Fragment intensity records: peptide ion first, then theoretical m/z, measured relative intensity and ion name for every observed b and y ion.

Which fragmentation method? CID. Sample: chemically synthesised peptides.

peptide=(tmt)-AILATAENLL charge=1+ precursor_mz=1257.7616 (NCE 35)
(414.2914,140) "b2"
(527.3754,270) "b3"
(598.4125,320) "b4"
(699.4603,280) "b5"
(770.4974,240) "b6"
(899.5400,509) "b7"
(1013.5829,809) "b8"
(1126.6670,999) "b9"

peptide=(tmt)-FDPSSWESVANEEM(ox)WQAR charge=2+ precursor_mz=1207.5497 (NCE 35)
(492.2656,999) "b2"
(949.4617,48) "b6"
(1078.5043,190) "b7"
(1079.4575,95) "y8"
(1150.4946,95) "y9"
(1165.5364,48) "b8"
(1264.6047,95) "b9"
(1335.6418,95) "b10"
(1336.5950,143) "y11"
(1578.7274,48) "b12"
(1707.7700,48) "b13"
(1922.8337,428) "y16"

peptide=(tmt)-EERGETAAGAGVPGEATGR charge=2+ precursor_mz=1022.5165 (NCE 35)
(359.2128,30) "b1"
(404.2252,110) "y4"
(488.2554,40) "b2"
(601.3041,20) "b10^2"
(629.8149,40) "b11^2"
(644.3565,60) "b3"
(679.3491,40) "b12^2"
(687.3420,230) "y7"
(701.3780,20) "b4"
(756.3862,20) "b14^2"
(778.8924,340) "y17^2"
(786.4105,40) "y8"
(820.9075,50) "b15^2"
(830.4205,150) "b5"
(843.4319,999) "y9"
(856.4261,30) "b16^2"
(906.9499,20) "b17^2"
(914.4690,60) "y10"
(931.4683,20) "b6"
(935.4606,90) "b18^2"
(971.4905,80) "y11"
(1002.5054,30) "b7"
(1042.5276,70) "y12"
(1073.5425,40) "b8"
(1113.5647,60) "y13"
(1130.5640,30) "b9"
(1201.6011,50) "b10"
(1214.6124,220) "y14"
(1258.6226,70) "b11"
(1343.6550,30) "y15"
(1357.6909,280) "b12"
(1400.6764,190) "y16"
(1511.7651,30) "b14"
(1556.7776,20) "y17"
(1640.8077,170) "b15"
(1685.8202,20) "y18"
(1711.8448,20) "b16"
(1869.9139,40) "b18"

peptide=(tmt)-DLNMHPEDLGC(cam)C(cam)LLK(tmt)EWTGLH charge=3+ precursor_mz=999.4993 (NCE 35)
(326.1823,50) "y3"
(345.1971,110) "b1"
(420.7154,40) "b5^2"
(427.2299,90) "y4"
(458.2812,60) "b2"
(469.2418,10) "b6^2"
(533.7631,50) "b7^2"
(550.3085,30) "y7^2"
(572.3242,260) "b3"
(591.2766,330) "b8^2"
(606.8505,20) "y8^2"
(613.3093,130) "y5"
(647.8186,150) "b9^2"
(663.3926,20) "y9^2"
(676.3293,150) "b10^2"
(703.3646,410) "b4"
(742.3519,160) "y6"
(743.4079,100) "y10^2"
(756.3447,130) "b11^2"
(823.4232,80) "y11^2"
(836.3600,190) "b12^2"
(840.4235,999) "b5"
(851.9340,200) "y12^2"
(892.9020,290) "b13^2"
(908.4760,569) "y13^2"
(937.4763,30) "b6"
(949.4440,210) "b14^2"
(965.9894,140) "y14^2"
(1030.5107,60) "y15^2"
(1066.5189,90) "b7"
(1079.0371,799) "y16^2"
(1099.6097,280) "y7"
(1128.0730,519) "b15^2"
(1147.5667,90) "y17^2"
(1181.5459,470) "b8"
(1192.5942,659) "b16^2"
(1212.6938,190) "y8"
(1270.1083,50) "y19^2"
(1285.6339,290) "b17^2"
(1294.6299,100) "b9"
(1325.7778,70) "y9"
(1326.6504,290) "y20^2"
(1336.1577,210) "b18^2"
(1351.6514,60) "b10"
(1364.6685,150) "b19^2"
(1421.2106,619) "b20^2"
(1485.8086,50) "y10"
(1511.6820,20) "b11"
(1645.8392,30) "y11"
(1702.8606,60) "y12"
(1784.7968,20) "b13"
(1815.9447,30) "y13"
(1897.8807,30) "b14"
(1930.9717,10) "y14"

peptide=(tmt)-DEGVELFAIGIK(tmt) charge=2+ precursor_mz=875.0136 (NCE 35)
(345.1971,260) "b1"
(376.2757,579) "y1"
(474.2397,260) "b2"
(489.3598,200) "y2"
(531.2612,230) "b3"
(546.3813,909) "y3"
(609.8866,10) "y9^2"
(630.3297,340) "b4"
(659.4653,470) "y4"
(702.9186,20) "y11^2"
(730.5024,559) "y5"
(759.3722,999) "b5"
(877.5709,20) "y6"
(990.6549,420) "y7"
(1019.5247,629) "b7"
(1090.5618,899) "b8"
(1119.6975,380) "y8"
(1203.6459,699) "b9"
(1218.7659,70) "y9"
(1260.6674,320) "b10"
(1275.7874,350) "y10"
(1373.7513,270) "b11"
(1404.8300,180) "y11"

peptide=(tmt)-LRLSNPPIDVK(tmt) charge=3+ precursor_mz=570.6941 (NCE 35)
(250.1813,20) "b2^2"
(343.2543,10) "b1"
(350.2394,30) "b4^2"
(376.2757,130) "y1"
(400.7576,50) "y5^2"
(407.2608,220) "b5^2"
(449.2840,480) "y6^2"
(455.7872,310) "b6^2"
(475.3441,529) "y2"
(504.3136,200) "b7^2"
(560.8557,110) "b8^2"
(590.3711,200) "y3"
(618.3691,999) "b9^2"
(667.9033,50) "b10^2"
(684.4141,20) "y10^2"
(699.4715,20) "b4"
(703.4551,100) "y4"
(800.5079,190) "y5"
(813.5144,230) "b5"
(897.5607,170) "y6"
(1235.7310,20) "b9"

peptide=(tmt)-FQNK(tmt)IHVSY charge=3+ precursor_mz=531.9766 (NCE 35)
(182.0812,26) "y1"
(269.1132,77) "y2"
(368.1816,51) "y3"
(488.2949,410) "y6^2"
(505.2972,154) "b2"
(545.3163,999) "y7^2"
(613.8741,769) "b6^2"
(618.3246,26) "y5"
(663.4083,128) "b7^2"
(706.9244,26) "b8^2"

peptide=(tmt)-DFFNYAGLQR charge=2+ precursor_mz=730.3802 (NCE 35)
(303.1775,40) "y2"
(345.1971,759) "b1"
(416.2616,50) "y3"
(473.2831,210) "y4"
(484.7511,20) "y8^2"
(492.2656,340) "b2"
(544.3202,200) "y5"
(558.2853,10) "y9^2"
(639.3340,250) "b3"
(707.3835,410) "y6"
(753.3769,579) "b4"
(821.4265,380) "y7"
(916.4402,539) "b5"
(968.4948,539) "y8"
(987.4774,649) "b6"
(1044.4988,649) "b7"
(1115.5632,999) "y9"
(1157.5829,430) "b8"
(1285.6415,350) "b9"

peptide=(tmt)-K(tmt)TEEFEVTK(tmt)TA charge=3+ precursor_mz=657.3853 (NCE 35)
(294.2177,30) "b1^2"
(344.7415,20) "b2^2"
(409.2628,190) "b3^2"
(473.7841,270) "b4^2"
(547.3184,270) "b5^2"
(548.3605,150) "y3"
(587.4281,30) "b1"
(611.8396,999) "b6^2"
(641.8400,20) "y9^2"
(649.4082,200) "y4"
(661.3738,100) "b7^2"
(688.4758,20) "b2"
(711.8976,140) "b8^2"
(748.4766,240) "y5"
(817.5184,30) "b3"
(877.5192,110) "y6"
(890.5266,30) "b9^2"
(946.5610,30) "b4"
(1024.5876,100) "y7"
(1093.6294,20) "b5"
(1153.6302,40) "y8"
(1222.6720,40) "b6"
(1321.7404,30) "b7"
(1383.7205,10) "y10"
(1422.7881,10) "b8"